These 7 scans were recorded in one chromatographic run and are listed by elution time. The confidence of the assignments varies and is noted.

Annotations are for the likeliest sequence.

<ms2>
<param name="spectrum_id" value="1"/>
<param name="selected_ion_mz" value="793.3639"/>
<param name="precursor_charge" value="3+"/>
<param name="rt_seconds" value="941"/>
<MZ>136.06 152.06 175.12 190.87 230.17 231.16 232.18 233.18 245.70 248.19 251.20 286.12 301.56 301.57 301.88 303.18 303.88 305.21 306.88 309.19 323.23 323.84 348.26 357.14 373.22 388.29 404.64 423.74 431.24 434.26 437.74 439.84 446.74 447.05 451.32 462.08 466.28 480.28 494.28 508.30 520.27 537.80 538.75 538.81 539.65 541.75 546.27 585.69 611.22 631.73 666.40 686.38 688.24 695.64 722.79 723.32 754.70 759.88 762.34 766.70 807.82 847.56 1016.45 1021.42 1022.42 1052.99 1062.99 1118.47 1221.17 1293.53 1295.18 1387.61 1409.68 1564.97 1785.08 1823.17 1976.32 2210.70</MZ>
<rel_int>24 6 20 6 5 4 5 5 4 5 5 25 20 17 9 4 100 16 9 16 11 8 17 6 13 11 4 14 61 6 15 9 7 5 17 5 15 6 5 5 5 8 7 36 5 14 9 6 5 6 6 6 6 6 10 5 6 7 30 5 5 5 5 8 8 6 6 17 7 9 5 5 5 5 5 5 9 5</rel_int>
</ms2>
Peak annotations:
ion	m/z
y1 +R	175.12
y3 +GA	303.18
y5 +AG	431.24
y6 +D	546.27
y8 +SE	762.34
y11 +GSD	1021.42
y12 +P	1118.47
b1++ +(tmtpro)-R	231.16
y15-H2O	1387.61
b3-H3PO4++	309.19
b4-H3PO4++	373.22
b5-H3PO4++	437.74
b6-H3PO4++	494.28
b7-H3PO4++	537.80
b19-H3PO4++	1052.99
internal-PGSD	357.14
whole tag	305.21
y11 isotope	1022.42
First choice: (tmtpro)-RSS(ph)QELSSPGSDSEDAGGAR via the M+1 peak
Assignment confidence: more likely than not, 65%
Next best: (tmtpro)-RS(ph)SQELSSPGSDSEDAGGAR via the M+1 peak (less likely, 30%)

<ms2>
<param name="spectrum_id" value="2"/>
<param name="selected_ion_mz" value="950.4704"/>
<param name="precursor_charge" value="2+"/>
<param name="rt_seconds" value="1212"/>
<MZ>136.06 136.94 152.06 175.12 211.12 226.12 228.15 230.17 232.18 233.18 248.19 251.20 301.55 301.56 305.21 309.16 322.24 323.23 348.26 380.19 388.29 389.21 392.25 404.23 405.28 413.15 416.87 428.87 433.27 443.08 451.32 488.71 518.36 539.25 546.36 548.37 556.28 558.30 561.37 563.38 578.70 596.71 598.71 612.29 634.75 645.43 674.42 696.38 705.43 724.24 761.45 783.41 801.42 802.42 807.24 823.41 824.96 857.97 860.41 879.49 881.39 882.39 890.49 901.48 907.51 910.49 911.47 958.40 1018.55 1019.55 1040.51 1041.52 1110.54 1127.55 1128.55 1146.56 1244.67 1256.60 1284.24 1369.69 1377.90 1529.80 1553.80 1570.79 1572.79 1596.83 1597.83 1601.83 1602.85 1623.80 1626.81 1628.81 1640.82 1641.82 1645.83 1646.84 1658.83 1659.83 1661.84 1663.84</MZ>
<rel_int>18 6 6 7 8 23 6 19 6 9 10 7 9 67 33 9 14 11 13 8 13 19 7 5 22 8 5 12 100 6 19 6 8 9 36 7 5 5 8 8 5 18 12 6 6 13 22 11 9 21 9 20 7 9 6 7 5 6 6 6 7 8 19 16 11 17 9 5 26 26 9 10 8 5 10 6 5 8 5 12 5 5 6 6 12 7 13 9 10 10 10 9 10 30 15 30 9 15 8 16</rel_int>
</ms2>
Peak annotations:
ion	m/z
y3 +ARS(ph)	413.15
y8	881.39
b1 +(tmtpro)-Q	433.27
b2 +L	546.36
b3 +Q	674.42
b4 +S	761.45
b5 +E	890.49
b6 +Q	1018.55
y6-H3PO4	558.30
y8-H3PO4	783.41
y9-H3PO4	911.47
y10-H3PO4	1040.51
y11-H3PO4	1127.55
a1	405.28
a2	518.36
whole tag	305.21
y8 isotope	882.39
b6 isotope	1019.55
y10-H3PO4 isotope	1041.52
y11-H3PO4 isotope	1128.55
First choice: (tmtpro)-QLQSEQPQTAAARS(ph) via the M+1 peak
Assignment confidence: about even, 55%
Next best: (tmtpro)-QLQSEQPQT(ph)AAARS via the M+1 peak (less likely, 35%)

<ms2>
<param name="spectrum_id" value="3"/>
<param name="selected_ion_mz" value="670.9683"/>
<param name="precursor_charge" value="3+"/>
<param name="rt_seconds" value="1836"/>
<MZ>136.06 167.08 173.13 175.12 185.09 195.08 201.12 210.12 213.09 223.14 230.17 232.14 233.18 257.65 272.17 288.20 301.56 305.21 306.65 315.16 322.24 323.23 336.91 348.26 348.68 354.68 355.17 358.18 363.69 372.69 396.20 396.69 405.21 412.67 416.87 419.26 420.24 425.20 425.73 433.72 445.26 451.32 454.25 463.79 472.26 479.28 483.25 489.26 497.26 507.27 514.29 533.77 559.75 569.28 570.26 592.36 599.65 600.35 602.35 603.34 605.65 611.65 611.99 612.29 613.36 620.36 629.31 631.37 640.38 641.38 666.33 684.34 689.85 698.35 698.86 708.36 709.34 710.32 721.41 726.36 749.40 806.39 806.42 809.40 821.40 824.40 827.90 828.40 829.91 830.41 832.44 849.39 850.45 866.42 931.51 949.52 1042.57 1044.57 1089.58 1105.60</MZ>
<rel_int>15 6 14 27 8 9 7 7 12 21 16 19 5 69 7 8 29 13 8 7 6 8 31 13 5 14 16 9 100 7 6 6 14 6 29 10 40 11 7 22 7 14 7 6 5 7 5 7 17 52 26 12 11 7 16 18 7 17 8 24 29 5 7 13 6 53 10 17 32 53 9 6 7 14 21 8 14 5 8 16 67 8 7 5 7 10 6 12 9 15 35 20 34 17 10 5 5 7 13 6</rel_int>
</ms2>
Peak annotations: no assignments
First choice: unknown

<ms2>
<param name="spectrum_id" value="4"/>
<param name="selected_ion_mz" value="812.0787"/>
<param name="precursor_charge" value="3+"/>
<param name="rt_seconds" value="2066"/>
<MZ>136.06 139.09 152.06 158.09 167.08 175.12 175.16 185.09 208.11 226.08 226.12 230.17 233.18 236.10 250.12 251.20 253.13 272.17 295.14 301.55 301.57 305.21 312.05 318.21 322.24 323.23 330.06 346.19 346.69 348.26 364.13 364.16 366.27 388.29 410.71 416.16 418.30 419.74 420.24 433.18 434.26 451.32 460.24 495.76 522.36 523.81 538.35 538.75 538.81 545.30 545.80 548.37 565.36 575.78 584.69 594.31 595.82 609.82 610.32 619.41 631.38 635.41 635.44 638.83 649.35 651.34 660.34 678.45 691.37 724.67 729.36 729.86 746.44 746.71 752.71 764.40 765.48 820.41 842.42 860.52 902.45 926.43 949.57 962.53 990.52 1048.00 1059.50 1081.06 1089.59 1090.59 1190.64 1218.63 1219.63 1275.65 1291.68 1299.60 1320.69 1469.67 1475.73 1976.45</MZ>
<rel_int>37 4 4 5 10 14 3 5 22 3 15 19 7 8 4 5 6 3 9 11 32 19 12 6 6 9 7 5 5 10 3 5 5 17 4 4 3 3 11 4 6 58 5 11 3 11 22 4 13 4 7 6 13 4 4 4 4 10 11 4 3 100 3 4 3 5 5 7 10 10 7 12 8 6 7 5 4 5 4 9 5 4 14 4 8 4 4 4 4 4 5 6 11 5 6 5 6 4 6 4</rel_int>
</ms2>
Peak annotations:
ion	m/z
y1 +K(tmtpro)	451.32
y2 +S	538.35
y3 +P	635.41
y3++	318.21
y5 +PQ	860.52
b1 +(tmtpro)-D	420.24
b3 +RD	691.37
b3++	346.19
b4 +E	820.41
b4++	410.71
b5++ +V	460.24
b6 +A	990.52
b6++	495.76
b7 +V	1089.59
b7++	545.30
b8 +E	1218.63
b8++	609.82
b9++ +T	660.34
y4-NH3	746.44
b5-NH3	902.45
b9-H2O++	651.34
b11-H3PO4	1475.73
a6	962.53
a8	1190.64
whole tag	305.21
b3++ isotope	346.69
b7++ isotope	545.80
b8++ isotope	610.32
b7 isotope	1090.59
b8 isotope	1219.63
First choice: (tmtpro)-DRDEVAVETS(ph)SPQPSK(tmtpro) via the M+1 peak
Assignment confidence: highly likely, 90%
Calculated mass: 2432.2081 Da

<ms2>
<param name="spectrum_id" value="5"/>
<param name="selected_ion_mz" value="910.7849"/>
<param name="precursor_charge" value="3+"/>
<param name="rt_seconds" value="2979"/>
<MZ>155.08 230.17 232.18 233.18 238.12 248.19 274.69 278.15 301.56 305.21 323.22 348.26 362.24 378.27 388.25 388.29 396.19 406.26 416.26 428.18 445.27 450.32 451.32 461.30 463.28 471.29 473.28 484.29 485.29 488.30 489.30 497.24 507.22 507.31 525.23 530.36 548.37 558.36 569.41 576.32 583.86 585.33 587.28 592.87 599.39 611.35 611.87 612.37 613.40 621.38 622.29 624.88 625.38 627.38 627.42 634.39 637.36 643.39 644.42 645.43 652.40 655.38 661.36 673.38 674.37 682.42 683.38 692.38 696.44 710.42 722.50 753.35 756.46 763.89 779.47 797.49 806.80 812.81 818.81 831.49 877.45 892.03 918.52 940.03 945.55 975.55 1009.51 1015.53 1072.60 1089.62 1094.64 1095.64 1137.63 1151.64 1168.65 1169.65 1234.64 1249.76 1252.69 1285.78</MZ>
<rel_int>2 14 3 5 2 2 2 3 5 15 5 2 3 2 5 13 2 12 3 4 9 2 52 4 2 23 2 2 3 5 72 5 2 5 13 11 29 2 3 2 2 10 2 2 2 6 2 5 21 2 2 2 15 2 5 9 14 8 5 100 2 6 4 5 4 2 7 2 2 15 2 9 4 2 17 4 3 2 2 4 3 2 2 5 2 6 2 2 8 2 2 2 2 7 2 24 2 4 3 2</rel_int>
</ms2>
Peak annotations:
ion	m/z
y1 +K(tmtpro)	451.32
y2 +P	548.37
y2++	274.69
y3 +P	645.43
y3++	323.22
y5 +GE	831.49
y6 +S	918.52
y7 +G	975.55
y8 +P	1072.60
y9 +P	1169.65
y9++	585.33
b1 +(tmtpro)-T	406.26
b2 +T(ph)	587.28
y2-H2O	530.36
y3-H2O	627.42
y4-H2O	756.46
y9-H2O	1151.64
y9-H2O++	576.32
y10-H3PO4	1252.69
b2-H3PO4	489.30
b4-H3PO4	753.35
a1	378.27
internal-PG	155.08
internal-PPGSG	396.19
internal-PGSGE	428.18
internal-PPGSGE	525.23
whole tag	305.21
First choice: (tmtpro)-TT(ph)PS(ph)PK(tmtpro)T(ph)PPGSGEPPK(tmtpro)
Assignment confidence: highly likely, 95%
Calculated mass: 2729.3301 Da

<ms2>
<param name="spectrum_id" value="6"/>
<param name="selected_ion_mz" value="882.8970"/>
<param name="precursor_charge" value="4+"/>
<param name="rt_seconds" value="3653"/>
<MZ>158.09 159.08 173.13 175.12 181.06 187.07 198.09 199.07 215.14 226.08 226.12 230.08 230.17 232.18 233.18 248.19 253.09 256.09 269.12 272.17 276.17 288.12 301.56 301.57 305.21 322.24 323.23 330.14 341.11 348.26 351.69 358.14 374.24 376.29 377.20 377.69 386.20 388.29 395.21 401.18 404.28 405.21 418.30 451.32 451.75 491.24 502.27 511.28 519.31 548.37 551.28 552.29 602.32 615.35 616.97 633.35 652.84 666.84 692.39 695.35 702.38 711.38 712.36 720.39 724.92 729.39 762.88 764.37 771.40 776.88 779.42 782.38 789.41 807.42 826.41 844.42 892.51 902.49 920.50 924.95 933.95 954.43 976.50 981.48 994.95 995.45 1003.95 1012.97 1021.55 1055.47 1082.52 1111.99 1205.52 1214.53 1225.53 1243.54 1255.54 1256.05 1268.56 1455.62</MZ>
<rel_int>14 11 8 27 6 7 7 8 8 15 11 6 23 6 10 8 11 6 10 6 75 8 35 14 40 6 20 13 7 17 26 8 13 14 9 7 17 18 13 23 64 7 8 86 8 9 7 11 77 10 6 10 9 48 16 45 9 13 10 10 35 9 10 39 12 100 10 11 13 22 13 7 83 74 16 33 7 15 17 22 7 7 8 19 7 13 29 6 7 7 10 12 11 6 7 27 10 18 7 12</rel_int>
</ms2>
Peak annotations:
ion	m/z
y1 +R	175.12
y2 +T	276.17
y3 +E	405.21
y5 +PL	615.35
y6 +N	729.39
y7 +D	844.42
y8 +H	981.48
y8++	491.24
y9 +T	1082.52
y17++	1012.97
b1 +(tmtpro)-V	404.28
b2 +D	519.31
b3 +N	633.35
b4 +S	720.39
b5 +S	807.42
b6 +L	920.50
b7 +T	1021.55
y1-NH3	158.09
y6-H2O	711.38
y6-NH3	712.36
y7-H2O	826.41
y10-NH3	1225.53
y17-H2O++	1003.95
y19-H3PO4++	1111.99
y22-H3PO4++	1255.54
b4-H2O	702.38
b5-H2O	789.41
b6-H2O	902.49
b19-H2O++	1214.53
a1	376.29
a4	692.39
a5	779.42
a6	892.51
internal-TG	159.08
internal-GE	187.07
internal-LT	215.14
internal-DN	230.08
internal-HD	253.09
internal-TGE	288.12
whole tag	305.21
y22-H3PO4++ isotope	1256.05
First choice: (tmtpro)-VDNSSLTGES(ph)EPQ(deam)TRSPDC(cam)THDNPLETR via the M+1 peak
Assignment confidence: more likely than not, 80%

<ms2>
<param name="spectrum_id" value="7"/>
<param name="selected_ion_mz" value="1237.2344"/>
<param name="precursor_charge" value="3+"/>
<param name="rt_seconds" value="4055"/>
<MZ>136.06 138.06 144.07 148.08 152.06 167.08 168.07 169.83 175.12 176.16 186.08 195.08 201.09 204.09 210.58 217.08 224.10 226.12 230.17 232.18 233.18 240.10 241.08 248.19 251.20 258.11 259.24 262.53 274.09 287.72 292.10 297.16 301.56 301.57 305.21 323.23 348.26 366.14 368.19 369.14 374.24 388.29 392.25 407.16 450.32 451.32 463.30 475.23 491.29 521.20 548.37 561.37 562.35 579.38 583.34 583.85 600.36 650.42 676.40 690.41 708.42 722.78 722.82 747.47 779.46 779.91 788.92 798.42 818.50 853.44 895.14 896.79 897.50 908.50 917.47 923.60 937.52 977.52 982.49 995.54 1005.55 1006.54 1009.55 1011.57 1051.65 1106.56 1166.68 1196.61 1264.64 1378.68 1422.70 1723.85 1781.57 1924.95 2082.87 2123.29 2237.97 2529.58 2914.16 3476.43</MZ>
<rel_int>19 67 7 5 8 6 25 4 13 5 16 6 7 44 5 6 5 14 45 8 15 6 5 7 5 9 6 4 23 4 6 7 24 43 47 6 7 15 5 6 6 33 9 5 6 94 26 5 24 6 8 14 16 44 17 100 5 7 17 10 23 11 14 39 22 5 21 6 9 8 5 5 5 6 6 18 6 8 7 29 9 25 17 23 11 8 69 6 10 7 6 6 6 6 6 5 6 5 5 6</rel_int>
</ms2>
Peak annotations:
ion	m/z
y1 +K(tmtpro)	451.32
y2 +Q	579.38
y3 +E	708.42
y4 +A	779.46
y5 +E	908.50
y6 +S	995.54
b1 +(tmtpro)-W	491.29
b2 +K(tmtpro)	923.60
b3 +Q	1051.65
b4 +D	1166.68
b4++	583.85
y2-H2O	561.37
y2-NH3	562.35
y3-H2O	690.41
y6-H2O	977.52
y7-H2O	1106.56
y9-H3PO4	1264.64
y11-H3PO4	1422.70
b8-H3PO4++	788.92
b9-H3PO4++	853.44
b10-H3PO4++	917.47
a1	463.30
internal-K(tmtpro)QD	676.40
whole tag	305.21
First choice: (tmtpro)-WK(tmtpro)QDPS(ph)EDEQEQGTS(ph)AESEAEQK(tmtpro) via the M+1 peak
Assignment confidence: more likely than not, 75%
Next best: (tmtpro)-WK(tmtpro)QDPS(ph)EDEQEQGT(ph)SAESEAEQK(tmtpro) via the M+1 peak (less likely, 15%); (tmtpro)-WK(tmtpro)QDPS(ph)EDEQEQGTSAES(ph)EAEQK(tmtpro) via the M+1 peak (less likely, 5%)

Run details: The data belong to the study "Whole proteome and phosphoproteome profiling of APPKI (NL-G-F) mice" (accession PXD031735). Organism(s): Mus musculus. Sample details: material: brain. The proteins were cleaved with trypsin. Fragment spectra were generated by HCD and measured on Q Exactive HF.